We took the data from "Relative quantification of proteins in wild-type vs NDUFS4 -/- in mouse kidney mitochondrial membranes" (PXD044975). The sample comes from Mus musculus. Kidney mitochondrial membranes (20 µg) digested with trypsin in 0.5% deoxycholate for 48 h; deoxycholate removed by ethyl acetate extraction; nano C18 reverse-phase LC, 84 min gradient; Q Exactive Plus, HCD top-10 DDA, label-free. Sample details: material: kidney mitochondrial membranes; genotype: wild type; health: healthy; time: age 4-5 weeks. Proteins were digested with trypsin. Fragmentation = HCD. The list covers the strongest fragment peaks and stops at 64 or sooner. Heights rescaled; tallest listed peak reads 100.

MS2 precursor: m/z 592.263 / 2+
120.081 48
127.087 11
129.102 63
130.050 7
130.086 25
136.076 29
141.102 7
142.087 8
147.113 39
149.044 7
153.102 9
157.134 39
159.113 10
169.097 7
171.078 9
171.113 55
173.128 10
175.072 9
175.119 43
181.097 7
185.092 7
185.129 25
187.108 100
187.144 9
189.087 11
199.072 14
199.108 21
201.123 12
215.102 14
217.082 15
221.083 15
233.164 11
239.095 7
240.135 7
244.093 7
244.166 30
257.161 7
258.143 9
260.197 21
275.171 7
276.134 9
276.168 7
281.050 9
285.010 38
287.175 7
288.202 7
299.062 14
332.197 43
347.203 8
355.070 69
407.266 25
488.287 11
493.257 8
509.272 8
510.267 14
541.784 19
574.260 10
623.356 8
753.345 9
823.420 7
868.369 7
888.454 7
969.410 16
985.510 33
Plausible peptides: {"DVTDEDSFQK": 0.85}
PTMs: none | Formula: C49H74N12O22 | Theoretical neutral mass: 1182.5041 Da | Explained intensity: 30% | Bond coverage: 6 of 9 | Protein: Ras-related protein Rab-21 (Rab21, P35282) | Residues: 98-107 | Neutral mass: 1182.511 Da | Specificity: one end was not made by the enzyme | Order not shown by the fragments: D1-V2, E5-D6, S7-F8
Ion assignments:
120.081 48 imm(F)
127.087 11 ?
129.102 63 y1-H2O
130.050 7 ?
130.086 25 y1-NH3
136.076 29 ?
141.102 7 ?
142.087 8 ?
147.113 39 y1
149.044 7 ?
153.102 9 ?
157.134 39 ?
159.113 10 ?
169.097 7 ?
171.078 9 ?
171.113 55 ?
173.128 10 ?
175.072 9 ?
175.119 43 ?
181.097 7 ?
185.092 7 ?
185.129 25 ?
187.108 100 a2
187.144 9 ?
189.087 11 ?
199.072 14 ?
199.108 21 ?
201.123 12 ?
215.102 14 b2
217.082 15 ?
221.083 15 ?
233.164 11 ?
239.095 7 ?
240.135 7 ?
244.093 7 ?
244.166 30 ?
257.161 7 y2-H2O
258.143 9 y2-NH3
260.197 21 ?
275.171 7 y2
276.134 9 ?
276.168 7 ?
281.050 9 ?
285.010 38 ?
287.175 7 ?
288.202 7 ?
299.062 14 ?
332.197 43 ?
347.203 8 ?
355.070 69 ?
407.266 25 ?
488.287 11 ?
493.257 8 ?
509.272 8 y4
510.267 14 ?
541.784 19 ?
574.260 10 ?
623.356 8 ?
753.345 9 y6
823.420 7 ?
868.369 7 y7
888.454 7 ?
969.410 16 y8
985.510 33 ?